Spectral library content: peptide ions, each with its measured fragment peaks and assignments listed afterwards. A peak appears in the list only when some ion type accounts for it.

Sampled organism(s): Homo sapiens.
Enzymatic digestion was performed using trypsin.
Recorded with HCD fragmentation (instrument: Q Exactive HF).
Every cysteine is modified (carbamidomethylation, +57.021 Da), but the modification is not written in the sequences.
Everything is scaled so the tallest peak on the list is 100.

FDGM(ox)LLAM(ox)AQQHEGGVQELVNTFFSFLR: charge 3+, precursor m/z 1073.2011
228.135 25 int VQ
320.127 21 b3
467.159 23 b4
580.240 19 b5
742.387 18 y12-NH3++
816.435 36 y6
917.486 28 y7
990.505 18 y17++
1031.530 100 y8
1045.534 18 y18-H2O++
1109.550 22 y19-H2O++
1130.600 70 y9
1154.070 22 y20++
1195.599 19 y21-CH4SO++
1227.601 23 y21++
1231.119 26 y22-CH4SO++
1243.685 40 y10
1263.125 61 y22++
1319.652 31 y23++
1372.741 39 y11
1500.797 46 y12
1639.843 34 y14-NH3
1713.910 32 y15
P(correct): 90%